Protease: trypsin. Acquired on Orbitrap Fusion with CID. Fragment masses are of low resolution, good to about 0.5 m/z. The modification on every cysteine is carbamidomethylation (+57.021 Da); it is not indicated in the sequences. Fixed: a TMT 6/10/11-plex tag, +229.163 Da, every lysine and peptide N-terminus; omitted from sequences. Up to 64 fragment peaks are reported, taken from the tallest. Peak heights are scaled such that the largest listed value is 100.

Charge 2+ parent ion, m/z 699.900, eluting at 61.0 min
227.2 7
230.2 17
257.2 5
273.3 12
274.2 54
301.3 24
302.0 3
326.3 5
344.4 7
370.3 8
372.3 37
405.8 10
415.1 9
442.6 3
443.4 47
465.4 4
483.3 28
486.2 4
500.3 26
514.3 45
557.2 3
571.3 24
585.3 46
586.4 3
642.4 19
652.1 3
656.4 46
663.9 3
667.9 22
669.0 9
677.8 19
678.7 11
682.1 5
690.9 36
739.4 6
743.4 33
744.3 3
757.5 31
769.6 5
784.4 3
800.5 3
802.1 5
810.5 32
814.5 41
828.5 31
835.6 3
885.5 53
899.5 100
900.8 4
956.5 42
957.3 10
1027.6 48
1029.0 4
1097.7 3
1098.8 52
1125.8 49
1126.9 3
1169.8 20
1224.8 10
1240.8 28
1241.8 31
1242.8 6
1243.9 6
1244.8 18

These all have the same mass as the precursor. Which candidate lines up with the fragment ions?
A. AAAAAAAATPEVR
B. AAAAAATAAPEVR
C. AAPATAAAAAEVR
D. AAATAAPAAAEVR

Answer: B

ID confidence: high
Marked peaks: y_2-NH3 at 257.2, a_1 at 273.3, y_2 at 274.2, b_1 at 301.3, a_2 at 344.4, b_2 at 372.3, b_3 or y_9++ at 443.4, y_4-NH3 at 483.3, y_4 at 500.3, b_4 at 514.3, y_5 at 571.3, b_5 at 585.3, b_5 isotope at 586.4, y_6 at 642.4, b_6 at 656.4, parent-H2O++ at 690.9, b_7-H2O at 739.4, y_7 at 743.4, y_7 isotope at 744.3, b_7 at 757.5, a_8 at 800.5, b_8-H2O at 810.5, y_8 at 814.5, b_8 at 828.5, y_9 at 885.5, b_9 at 899.5, y_10 at 956.5, y_10 isotope at 957.3, y_11 at 1027.6, a_11 at 1097.7, y_12 at 1098.8, b_11 at 1125.8, b_11 isotope at 1126.9, b_12 at 1224.8